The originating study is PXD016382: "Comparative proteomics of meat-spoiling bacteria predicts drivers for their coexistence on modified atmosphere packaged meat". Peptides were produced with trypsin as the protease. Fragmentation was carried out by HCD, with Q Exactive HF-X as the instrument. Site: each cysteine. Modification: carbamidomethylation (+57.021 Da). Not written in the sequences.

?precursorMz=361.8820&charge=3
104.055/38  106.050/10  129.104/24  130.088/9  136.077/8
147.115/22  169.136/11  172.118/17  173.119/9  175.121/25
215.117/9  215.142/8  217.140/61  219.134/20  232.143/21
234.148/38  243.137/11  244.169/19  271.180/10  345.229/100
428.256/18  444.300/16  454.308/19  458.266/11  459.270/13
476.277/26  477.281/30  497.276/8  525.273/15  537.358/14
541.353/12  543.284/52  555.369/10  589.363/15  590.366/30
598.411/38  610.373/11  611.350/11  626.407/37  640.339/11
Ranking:
1) KGEIDPVIGR [high]
PTMs: none | Formula: C47H82N14O15 | Calculated mass: 1082.6084 Da | Precursor error: +14.5 ppm | Bond coverage: 6 of 9 | Neutral mass: 1082.624 Da
Peak identities: 345.229: y3 | 543.284: b5 | 175.121: y1 | 232.143: y2 | 428.256: b4 | 444.300: y4 | 525.273: b5-18 | 541.353: y5 | 640.339: b6 | 271.180: y5(2+) | 215.117: y2-17 | 173.119: y3(2+)